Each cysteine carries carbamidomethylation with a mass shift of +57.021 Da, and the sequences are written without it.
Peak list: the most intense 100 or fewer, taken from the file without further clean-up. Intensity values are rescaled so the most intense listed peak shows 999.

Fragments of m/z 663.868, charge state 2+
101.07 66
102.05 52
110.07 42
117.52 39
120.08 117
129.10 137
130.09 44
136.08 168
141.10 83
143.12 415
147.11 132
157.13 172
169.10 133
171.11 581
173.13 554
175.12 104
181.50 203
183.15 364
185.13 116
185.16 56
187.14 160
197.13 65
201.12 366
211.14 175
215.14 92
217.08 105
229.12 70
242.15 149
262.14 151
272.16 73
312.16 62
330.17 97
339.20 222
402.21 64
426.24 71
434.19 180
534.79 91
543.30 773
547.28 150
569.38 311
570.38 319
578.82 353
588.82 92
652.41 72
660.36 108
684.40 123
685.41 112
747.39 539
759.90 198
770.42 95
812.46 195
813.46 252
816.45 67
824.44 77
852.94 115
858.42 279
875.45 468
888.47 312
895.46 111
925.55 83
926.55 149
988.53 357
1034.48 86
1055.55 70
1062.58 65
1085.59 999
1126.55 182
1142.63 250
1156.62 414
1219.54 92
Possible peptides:
#1 AVAPIQSLLGDDK 0.99
Mods: none; Elemental formula: C58H99N15O20; Calculated mass: 1325.7191 Da; Matched intensity: 61%; Cleavages seen: 10 of 12; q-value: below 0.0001; Protein: Uncharacterized protein (TGME49_254300, S8FDG7); Residues: 1757-1769
Interpreted peaks: Imm-Q (101.07); y1-H2O (129.10); y1-NH3 (130.09); internal-AP-CO (141.10); a2 (143.12); y1 (147.11); internal-AP (169.10); b2 (171.11); internal-SL-CO (173.13); internal-PI-CO (183.15); internal-SL (201.12); internal-PI (211.14); b3 (242.15); y2 (262.14); b4 (339.20); internal-PIQS (426.24); y4 (434.19); y10-NH3^2+ (534.79); y10^2+ (543.30); y5 (547.28); y11^2+ (578.82); y6 (660.36); y7 (747.39); y8-NH3 (858.42); y8 (875.45); y9 (988.53); y10 (1085.59); y11 (1156.62)

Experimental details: Material from Toxoplasma gondii ME49 was analysed. Experimental condition: strain: ME49; extract: in-gel tryptic digest. Peptides were generated by digestion with trypsin. Instrument of acquisition: Orbitrap Eclipse.